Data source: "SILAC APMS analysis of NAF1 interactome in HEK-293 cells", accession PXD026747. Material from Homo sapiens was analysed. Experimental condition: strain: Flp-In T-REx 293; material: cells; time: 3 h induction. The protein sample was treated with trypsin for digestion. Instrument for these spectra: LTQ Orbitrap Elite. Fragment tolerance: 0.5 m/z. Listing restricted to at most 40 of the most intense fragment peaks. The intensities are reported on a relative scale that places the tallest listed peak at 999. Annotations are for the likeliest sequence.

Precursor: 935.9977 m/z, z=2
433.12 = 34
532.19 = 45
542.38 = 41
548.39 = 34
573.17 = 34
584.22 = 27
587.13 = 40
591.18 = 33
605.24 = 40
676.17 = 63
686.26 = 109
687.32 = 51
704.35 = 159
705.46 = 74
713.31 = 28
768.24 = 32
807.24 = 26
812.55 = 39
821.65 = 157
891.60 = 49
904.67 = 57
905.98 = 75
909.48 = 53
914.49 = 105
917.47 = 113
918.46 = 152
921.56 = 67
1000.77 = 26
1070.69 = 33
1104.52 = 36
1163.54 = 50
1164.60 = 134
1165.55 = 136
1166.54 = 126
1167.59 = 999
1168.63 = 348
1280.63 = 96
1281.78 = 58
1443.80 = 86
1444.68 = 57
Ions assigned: 1070.69 y9, 1167.59 y10, 584.22 y10^2, 1280.63 y11, 1443.80 y12, 591.18 b6, 704.35 b7, 573.17 b6-H2O, 686.26 b7-H2O, 687.32 b7-H2O iso1, 705.46 b7 iso1, 1168.63 y10 iso1, 1281.78 y11 iso1, 1444.68 y12 iso1
Interpretation: VGDGVYLPPEAFTFNIK[Label:2H(4)] (highly likely, 90%)
Chemical formula: C89H127[2H]4N19O25
Calculated monoisotopic mass: 1869.9815 Da
Precursor error: -0.3 ppm
Bond coverage: 4 of 16
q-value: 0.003
Protein match: DNA (cytosine-5)-methyltransferase 1 (DNMT1, P26358)
Taxon: Homo sapiens
Observed mass: 1869.981 Da
Stretches of unproven order: V1-V5, P9-K17